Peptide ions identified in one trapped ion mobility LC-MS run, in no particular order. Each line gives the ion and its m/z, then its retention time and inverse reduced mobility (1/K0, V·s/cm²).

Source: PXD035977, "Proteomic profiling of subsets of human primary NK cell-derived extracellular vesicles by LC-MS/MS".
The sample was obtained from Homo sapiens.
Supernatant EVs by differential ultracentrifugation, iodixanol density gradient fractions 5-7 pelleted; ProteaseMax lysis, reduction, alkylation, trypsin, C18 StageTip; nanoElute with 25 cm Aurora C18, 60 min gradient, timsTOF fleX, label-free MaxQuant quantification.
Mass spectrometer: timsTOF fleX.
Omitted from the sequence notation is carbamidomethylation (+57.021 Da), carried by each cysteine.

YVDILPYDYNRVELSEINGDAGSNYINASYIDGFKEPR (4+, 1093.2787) RT 48.3 min; 1/K0 = 1.127
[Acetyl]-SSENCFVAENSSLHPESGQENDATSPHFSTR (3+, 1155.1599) RT 25.4 min; 1/K0 = 1.154
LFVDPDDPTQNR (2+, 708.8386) RT 23.3 min; 1/K0 = 0.971
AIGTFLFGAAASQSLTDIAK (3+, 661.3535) RT 51.5 min; 1/K0 = 0.938
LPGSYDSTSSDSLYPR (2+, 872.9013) RT 23.9 min; 1/K0 = 1.071
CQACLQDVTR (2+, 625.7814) RT 12.4 min; 1/K0 = 0.920
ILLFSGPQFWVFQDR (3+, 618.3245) RT 57.7 min; 1/K0 = 0.875
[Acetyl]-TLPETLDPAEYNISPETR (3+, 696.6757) RT 42.1 min; 1/K0 = 0.950
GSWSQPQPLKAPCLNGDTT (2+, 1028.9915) RT 28.6 min; 1/K0 = 1.150
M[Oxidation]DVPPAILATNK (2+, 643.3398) RT 27.0 min; 1/K0 = 0.947
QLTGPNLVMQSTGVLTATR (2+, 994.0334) RT 38.7 min; 1/K0 = 1.174
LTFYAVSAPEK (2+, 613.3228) RT 26.0 min; 1/K0 = 0.928
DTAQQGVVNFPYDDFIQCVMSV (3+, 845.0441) RT 65.3 min; 1/K0 = 0.971
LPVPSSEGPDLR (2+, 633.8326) RT 22.4 min; 1/K0 = 0.931
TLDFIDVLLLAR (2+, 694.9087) RT 61.0 min; 1/K0 = 1.033
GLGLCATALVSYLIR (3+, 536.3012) RT 56.7 min; 1/K0 = 0.857
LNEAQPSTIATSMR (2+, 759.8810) RT 19.7 min; 1/K0 = 1.025
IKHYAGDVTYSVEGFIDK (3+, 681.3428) RT 26.6 min; 1/K0 = 0.867
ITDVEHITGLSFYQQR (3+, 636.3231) RT 31.5 min; 1/K0 = 0.918
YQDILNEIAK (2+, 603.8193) RT 29.9 min; 1/K0 = 0.961
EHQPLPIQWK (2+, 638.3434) RT 21.9 min; 1/K0 = 0.923
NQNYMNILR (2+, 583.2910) RT 24.5 min; 1/K0 = 0.895
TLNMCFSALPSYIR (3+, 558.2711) RT 43.5 min; 1/K0 = 0.863
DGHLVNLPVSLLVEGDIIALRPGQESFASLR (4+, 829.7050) RT 58.0 min; 1/K0 = 1.041